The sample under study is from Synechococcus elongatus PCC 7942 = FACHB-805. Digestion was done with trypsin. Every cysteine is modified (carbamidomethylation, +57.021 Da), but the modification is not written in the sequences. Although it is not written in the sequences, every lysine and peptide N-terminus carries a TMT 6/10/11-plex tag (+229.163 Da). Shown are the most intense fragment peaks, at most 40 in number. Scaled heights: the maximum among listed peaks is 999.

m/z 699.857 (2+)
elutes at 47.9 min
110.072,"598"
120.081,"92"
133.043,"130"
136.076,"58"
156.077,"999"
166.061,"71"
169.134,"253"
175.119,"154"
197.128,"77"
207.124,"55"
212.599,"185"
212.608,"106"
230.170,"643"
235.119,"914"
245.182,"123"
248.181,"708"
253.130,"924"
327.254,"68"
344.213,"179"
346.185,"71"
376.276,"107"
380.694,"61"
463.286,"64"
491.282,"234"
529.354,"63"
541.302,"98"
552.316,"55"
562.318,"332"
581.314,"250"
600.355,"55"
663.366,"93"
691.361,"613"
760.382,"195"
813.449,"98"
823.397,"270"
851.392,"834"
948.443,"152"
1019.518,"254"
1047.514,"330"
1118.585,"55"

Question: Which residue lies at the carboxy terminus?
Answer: Histidine, symbol H.

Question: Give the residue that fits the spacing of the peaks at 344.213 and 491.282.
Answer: The difference is 147.069, which corresponds to phenylalanine (F), residue mass 147.068.

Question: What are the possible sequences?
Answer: NFAECPVVPH, 99%

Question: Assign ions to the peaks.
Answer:
156.077,y1
253.130,y2
235.119,y2-H2O
851.392,b5
230.170,intact tag
691.361,b4
110.072,imm H
562.318,b3
1047.514,b7
823.397,a5
1019.518,a7
169.134,internal PV-CO
491.282,b2
344.213,b1
948.443,b6
133.043,imm C(cam)
663.366,a4
120.081,imm F
197.128,internal PV
463.286,a2

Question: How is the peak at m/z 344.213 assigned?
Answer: m/z 344.213 is assigned as b1, that is, the first residue (N), charge 1+.